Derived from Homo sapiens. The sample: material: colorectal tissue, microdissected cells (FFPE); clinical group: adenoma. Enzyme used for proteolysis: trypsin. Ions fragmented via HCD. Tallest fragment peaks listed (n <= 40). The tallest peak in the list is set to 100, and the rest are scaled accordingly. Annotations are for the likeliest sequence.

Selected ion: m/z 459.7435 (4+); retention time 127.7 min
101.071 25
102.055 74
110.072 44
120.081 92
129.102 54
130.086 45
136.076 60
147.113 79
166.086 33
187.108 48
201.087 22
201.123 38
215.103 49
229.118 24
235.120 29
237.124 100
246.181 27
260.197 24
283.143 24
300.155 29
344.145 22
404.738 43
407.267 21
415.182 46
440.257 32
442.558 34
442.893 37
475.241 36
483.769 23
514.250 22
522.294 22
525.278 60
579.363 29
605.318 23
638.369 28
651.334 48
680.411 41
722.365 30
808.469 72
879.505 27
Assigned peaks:
102.055 imm E
129.102 y1-H2O+
130.086 y1-NH3+
136.076 imm Y
147.113 y1+
187.108 a2+
215.103 b2+
300.155 int VEA
344.145 int DVE
404.738 y7++
415.182 int DVEA
440.257 y8++
483.769 y9++
514.250 b5+
579.363 y4+
605.318 y11++
680.411 y5+
808.469 y7+
879.505 y8+
Proposed sequence: VDVEALENSAGATYIRK
Certainty: confident
PTMs: none
Formula: C79H130N22O28
Precursor mass error: +1.3 ppm
Intensity explained: 51%
Backbone bonds with an ion: 9 of 16
Protein's organism: Homo sapiens
Measured neutral mass: 1834.945 Da
Order not fixed by the main ion series: V1-D2, V3-A5, E7-N8, G11-A12, Y14-R16